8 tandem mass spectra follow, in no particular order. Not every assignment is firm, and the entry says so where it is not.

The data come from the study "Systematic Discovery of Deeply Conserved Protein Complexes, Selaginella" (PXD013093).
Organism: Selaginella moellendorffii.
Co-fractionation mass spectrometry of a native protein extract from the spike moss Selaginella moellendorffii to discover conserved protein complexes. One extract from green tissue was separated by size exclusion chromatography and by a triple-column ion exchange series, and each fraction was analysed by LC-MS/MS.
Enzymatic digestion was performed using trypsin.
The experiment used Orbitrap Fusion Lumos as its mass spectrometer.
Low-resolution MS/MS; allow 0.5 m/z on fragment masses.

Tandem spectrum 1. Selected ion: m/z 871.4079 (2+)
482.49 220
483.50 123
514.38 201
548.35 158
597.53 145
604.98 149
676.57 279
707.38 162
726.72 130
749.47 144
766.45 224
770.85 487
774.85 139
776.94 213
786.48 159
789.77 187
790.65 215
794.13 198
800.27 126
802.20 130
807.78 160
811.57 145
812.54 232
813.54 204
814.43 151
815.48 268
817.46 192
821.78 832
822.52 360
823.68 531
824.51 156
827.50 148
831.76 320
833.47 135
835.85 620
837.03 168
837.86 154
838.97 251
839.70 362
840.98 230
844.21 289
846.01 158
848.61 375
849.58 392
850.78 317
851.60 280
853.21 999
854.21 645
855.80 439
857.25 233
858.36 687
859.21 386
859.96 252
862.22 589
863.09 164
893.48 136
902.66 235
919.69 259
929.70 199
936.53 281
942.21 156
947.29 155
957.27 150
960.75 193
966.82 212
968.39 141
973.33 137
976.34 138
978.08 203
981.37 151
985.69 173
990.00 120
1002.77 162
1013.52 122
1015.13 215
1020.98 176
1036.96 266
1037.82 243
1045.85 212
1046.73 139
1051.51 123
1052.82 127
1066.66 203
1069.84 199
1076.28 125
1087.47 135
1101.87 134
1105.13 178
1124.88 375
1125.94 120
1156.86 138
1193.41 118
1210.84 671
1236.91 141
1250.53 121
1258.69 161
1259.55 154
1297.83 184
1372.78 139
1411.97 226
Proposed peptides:
* AMQN[Deamidated]GDSTLFQQTATK (prob. 0.85)
Molecular formula: C72H116N20O28S
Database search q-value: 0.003
Order not fixed by the main ion series: A1-M2, N4-D6, S7-T8, Q12-K16
Ion assignments: 548.35 (y5) | 676.57 (y6) | 770.85 (y14++) | 823.68 (y7) | 824.51 (y7 M+1) | 862.22 (parent-H2O++) | 902.66 (b9-NH3) | 919.69 (b9 or y8-NH3) | 936.53 (y8) | 1066.66 (b10) | 1124.88 (y10) | 1125.94 (y10 M+1) | 1411.97 (y13)

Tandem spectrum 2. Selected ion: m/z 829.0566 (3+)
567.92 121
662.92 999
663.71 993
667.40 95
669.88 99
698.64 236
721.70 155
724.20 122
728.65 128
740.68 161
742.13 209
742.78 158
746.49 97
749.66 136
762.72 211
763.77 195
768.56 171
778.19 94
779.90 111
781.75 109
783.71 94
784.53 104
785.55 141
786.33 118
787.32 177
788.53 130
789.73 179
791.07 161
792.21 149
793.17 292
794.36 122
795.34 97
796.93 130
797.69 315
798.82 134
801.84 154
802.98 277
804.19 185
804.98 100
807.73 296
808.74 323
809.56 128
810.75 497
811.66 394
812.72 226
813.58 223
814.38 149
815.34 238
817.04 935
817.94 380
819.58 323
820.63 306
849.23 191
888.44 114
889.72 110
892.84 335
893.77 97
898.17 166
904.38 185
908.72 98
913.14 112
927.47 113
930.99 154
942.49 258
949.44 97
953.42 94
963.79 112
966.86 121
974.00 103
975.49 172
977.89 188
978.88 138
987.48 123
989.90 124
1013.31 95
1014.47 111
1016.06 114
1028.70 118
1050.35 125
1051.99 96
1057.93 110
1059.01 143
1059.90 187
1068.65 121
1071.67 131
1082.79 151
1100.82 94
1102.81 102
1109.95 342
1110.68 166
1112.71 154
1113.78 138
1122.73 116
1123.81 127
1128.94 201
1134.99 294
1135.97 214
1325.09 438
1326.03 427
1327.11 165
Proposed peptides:
* EHTYAVSGPFGGFPTEPDYEKR at M+1 (prob. 0.70)
Ion assignments: 698.64 (y12++) | 807.73 (y6) | 849.23 (y15++) | 892.84 (y16++) | 977.89 (y18++) | 1109.95 (y20++) | 1134.99 (y9) | 1135.97 (y9 M+1)

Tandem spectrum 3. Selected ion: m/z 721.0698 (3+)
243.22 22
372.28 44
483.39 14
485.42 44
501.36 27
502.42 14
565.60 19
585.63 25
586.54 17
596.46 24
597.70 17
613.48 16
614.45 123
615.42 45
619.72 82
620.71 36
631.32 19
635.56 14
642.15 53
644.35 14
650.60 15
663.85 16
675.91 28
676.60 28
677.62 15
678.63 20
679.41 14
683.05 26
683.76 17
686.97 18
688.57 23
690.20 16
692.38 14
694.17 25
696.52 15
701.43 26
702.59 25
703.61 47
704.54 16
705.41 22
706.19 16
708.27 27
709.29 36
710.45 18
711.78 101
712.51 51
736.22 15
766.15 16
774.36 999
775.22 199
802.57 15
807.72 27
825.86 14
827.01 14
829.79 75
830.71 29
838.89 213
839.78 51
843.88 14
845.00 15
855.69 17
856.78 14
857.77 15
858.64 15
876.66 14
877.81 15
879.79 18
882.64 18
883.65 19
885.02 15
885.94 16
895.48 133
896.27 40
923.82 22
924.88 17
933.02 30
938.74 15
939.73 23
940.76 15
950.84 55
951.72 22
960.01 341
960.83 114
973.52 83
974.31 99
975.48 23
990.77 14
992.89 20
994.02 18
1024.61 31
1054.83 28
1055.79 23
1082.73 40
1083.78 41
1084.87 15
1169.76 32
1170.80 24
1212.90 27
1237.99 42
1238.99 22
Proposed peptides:
* IEELEPVIPTSAEIHTLLR at M+1 (prob. 0.99)
Molecular formula: C97H162N24O31
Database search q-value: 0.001
Order not fixed by the main ion series: I1-E2, P6-I8, P9-R19
Ion assignments: 243.22 (b2) | 372.28 (b3) | 614.45 (b5) | 615.42 (b5 M+1) | 619.72 (y11++) | 774.36 (y14++) | 838.89 (y15++) | 895.48 (y16++) | 960.01 (y17++)

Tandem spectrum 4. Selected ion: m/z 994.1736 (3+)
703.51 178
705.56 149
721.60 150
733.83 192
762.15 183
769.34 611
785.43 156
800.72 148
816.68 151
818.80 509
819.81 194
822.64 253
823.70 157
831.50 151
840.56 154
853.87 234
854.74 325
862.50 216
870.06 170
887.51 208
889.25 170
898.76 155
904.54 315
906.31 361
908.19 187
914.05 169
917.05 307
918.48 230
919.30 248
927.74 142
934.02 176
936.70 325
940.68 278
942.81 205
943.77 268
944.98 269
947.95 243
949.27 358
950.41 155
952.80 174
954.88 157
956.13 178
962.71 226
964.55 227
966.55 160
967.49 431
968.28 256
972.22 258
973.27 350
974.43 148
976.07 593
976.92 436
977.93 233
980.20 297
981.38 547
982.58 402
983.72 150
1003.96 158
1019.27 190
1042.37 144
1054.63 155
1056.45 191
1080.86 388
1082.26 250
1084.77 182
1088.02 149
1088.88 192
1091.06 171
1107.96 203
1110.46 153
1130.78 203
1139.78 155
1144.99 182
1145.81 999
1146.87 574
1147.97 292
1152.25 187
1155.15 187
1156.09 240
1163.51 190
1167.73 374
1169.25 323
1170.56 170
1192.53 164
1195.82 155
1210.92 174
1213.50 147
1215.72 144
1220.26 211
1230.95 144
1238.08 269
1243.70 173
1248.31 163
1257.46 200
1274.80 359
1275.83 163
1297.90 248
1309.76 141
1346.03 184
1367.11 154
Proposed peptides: unknown

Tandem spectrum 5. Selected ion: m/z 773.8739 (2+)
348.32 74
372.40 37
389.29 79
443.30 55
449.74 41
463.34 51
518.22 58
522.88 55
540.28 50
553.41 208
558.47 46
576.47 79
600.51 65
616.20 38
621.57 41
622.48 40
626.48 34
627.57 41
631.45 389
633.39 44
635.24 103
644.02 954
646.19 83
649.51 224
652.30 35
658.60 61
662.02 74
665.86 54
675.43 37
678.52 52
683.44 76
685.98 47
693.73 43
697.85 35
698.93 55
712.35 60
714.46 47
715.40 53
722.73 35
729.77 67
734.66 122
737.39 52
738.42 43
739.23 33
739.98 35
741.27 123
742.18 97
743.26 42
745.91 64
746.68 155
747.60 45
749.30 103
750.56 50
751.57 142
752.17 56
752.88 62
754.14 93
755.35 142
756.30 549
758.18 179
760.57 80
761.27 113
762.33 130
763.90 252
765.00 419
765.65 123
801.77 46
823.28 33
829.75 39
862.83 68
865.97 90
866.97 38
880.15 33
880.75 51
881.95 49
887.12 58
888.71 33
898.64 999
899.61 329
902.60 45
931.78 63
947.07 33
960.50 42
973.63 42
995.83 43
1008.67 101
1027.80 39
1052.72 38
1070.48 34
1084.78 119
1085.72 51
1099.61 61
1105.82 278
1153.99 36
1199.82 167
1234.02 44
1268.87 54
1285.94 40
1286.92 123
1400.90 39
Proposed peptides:
* FLSN[Deamidated]GEPGPASQVDK (prob. 0.98)
Molecular formula: C67H103N17O25
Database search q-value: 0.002
Order not fixed by the main ion series: F1-L2, G8-A10, S11-V13
Ion assignments: 348.32 (b3) | 463.34 (b4) | 558.47 (y5-H2O) | 576.47 (y5) | 621.57 (a6) | 631.45 (b6-H2O) | 635.24 (y13-H2O++) | 644.02 (y13++) | 649.51 (b6) | 746.68 (b7) | 747.60 (b7 M+1) | 765.00 (parent-H2O++) | 880.75 (y9-H2O) | 898.64 (y9) | 899.61 (y9 M+1) | 1027.80 (y10) | 1084.78 (y11) | 1085.72 (y11 M+1) | 1199.82 (y12) | 1285.94 (b13) | 1286.92 (y13) | 1400.90 (b14)

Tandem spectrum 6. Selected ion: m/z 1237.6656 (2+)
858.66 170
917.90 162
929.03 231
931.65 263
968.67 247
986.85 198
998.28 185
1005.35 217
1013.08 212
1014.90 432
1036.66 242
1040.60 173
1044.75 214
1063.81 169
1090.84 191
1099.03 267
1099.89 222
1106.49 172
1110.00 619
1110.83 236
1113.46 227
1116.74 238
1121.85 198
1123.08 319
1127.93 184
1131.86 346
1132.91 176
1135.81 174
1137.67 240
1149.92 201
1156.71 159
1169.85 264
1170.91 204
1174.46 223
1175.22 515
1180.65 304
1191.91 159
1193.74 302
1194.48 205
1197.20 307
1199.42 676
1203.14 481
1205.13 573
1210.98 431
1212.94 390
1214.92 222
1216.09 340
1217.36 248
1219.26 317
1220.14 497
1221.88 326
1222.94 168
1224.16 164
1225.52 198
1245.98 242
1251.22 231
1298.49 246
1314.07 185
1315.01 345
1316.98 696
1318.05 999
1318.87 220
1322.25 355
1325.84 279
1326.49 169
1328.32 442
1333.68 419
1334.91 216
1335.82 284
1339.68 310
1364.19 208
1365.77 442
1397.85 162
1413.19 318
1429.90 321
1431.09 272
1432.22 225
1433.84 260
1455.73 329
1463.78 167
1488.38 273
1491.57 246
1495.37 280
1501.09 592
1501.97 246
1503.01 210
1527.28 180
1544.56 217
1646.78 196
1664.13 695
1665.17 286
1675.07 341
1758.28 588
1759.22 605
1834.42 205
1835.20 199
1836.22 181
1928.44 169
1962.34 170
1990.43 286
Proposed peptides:
* VLTVAGVGIYALANSLYNVDAGHR at M+1 (prob. 0.50)
Ion assignments: 917.90 (y17++) | 931.65 (y8) | 1044.75 (y9 or b11) | 1131.86 (y10) | 1132.91 (y10 M+1) | 1210.98 (b13-H2O) | 1245.98 (y11) | 1316.98 (y12) | 1429.90 (y13) | 1431.09 (y13 M+1) | 1501.09 (y14) | 1501.97 (y14 M+1) | 1664.13 (y15) | 1665.17 (y15 M+1) | 1990.43 (y19)

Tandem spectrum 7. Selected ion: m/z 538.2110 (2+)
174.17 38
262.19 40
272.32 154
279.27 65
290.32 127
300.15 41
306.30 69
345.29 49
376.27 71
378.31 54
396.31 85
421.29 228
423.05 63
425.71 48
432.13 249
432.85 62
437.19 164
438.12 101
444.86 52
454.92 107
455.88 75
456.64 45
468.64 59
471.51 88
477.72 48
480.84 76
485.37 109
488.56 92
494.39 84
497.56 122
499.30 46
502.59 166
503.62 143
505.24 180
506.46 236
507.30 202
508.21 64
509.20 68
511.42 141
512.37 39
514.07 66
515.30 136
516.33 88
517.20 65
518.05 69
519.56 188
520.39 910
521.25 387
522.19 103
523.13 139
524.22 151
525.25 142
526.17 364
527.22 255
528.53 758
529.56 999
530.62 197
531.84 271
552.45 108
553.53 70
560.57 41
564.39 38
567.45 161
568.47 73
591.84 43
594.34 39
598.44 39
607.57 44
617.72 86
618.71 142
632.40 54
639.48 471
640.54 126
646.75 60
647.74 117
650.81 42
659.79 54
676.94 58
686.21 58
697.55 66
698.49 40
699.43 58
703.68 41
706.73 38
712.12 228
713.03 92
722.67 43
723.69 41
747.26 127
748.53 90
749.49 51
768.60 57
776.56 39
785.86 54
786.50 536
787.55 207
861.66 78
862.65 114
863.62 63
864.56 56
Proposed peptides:
* AW[Dioxidation]M[Oxidation]SDFDR (prob. 0.90)
Molecular formula: C45H62N12O17S
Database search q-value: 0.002
Order not fixed by the main ion series: A1-W2, D5-R8
Ion assignments: 262.19 (a2) | 272.32 (b2-H2O or y2-H2O) | 290.32 (y2 or b2) | 437.19 (b3 or y3) | 524.22 (b4) | 529.56 (parent-H2O++) | 552.45 (y4) | 639.48 (y5) | 640.54 (y5 M+1) | 786.50 (y6) | 787.55 (y6 M+1)

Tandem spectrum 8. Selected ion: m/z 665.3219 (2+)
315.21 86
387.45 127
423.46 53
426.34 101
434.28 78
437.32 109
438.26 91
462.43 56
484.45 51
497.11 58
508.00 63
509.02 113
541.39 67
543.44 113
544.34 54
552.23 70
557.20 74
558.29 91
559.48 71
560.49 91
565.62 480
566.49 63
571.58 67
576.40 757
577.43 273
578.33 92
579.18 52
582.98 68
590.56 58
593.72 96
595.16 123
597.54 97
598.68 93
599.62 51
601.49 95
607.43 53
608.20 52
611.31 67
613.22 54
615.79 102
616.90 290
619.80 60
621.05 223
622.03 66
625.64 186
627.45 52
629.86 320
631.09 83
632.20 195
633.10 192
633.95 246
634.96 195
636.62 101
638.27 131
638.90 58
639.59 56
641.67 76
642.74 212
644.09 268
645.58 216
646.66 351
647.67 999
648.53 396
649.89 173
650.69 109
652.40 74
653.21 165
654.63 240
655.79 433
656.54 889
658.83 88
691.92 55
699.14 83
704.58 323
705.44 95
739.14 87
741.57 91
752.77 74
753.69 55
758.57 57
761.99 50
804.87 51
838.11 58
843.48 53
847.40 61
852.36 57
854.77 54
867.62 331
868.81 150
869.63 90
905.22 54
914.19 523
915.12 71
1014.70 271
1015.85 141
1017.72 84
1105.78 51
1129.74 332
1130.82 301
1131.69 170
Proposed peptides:
* AQDFYKPGSMGK at M+1 (prob. 0.40)
Ion assignments: 315.21 (b3) | 508.00 (y9++) | 565.62 (y10++) | 576.40 (y6) | 577.43 (y6 M+1) | 607.43 (b5-H2O) | 655.79 (parent-H2O++) | 704.58 (y7) | 705.44 (y7 M+1) | 867.62 (y8) | 868.81 (y8 M+1) | 1014.70 (y9) | 1015.85 (y9 M+1) | 1129.74 (y10)